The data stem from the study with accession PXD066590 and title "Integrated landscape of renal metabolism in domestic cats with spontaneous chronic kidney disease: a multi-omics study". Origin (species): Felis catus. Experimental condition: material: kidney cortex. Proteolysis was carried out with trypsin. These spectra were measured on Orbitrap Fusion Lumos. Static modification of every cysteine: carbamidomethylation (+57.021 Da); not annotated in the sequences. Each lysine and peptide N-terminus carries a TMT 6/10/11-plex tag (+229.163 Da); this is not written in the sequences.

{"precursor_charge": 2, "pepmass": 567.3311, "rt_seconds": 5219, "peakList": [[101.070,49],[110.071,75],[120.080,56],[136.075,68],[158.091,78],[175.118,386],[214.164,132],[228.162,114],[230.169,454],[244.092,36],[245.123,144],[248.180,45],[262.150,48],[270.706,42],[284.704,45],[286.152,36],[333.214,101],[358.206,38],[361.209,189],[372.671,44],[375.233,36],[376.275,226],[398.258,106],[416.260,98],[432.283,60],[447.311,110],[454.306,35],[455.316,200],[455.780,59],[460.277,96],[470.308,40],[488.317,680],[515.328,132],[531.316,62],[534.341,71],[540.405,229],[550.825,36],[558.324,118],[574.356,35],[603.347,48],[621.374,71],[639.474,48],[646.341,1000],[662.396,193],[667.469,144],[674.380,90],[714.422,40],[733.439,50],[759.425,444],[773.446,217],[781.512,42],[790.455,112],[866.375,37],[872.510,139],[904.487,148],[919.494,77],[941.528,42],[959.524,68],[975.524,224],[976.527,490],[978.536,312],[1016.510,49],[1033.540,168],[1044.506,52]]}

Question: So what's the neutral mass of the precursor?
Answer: 1132.648 Da; that is (m/z − 1.00728) times 2.

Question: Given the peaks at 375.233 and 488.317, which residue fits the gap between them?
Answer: The residue mass of leucine or isoleucine (L/I) is 113.084, which matches the gap of 113.084.

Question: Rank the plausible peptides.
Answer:
1) MVADIISR: 99%

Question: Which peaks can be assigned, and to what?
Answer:
  158.091 y1-NH3
  175.118 y1
  230.169 whole tag
  245.123 y2-NH3
  262.150 y2
  333.214 a1
  358.206 y3-NH3
  361.209 b1
  375.233 y3
  432.283 a2
  460.277 b2
  470.308 y4-H2O
  488.317 y4
  531.316 b3
  558.324 parent-H2O^2+
  603.347 y5
  646.341 b4
  674.380 y6
  759.425 b5
  773.446 y7
  872.510 b6
  941.528 b7-H2O

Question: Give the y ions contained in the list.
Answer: y1, y2, y3, y4, y5, y6 and y7.

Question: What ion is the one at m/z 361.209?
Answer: The identity of the m/z 361.209 peak is b1: the first residue (M), charge 1+.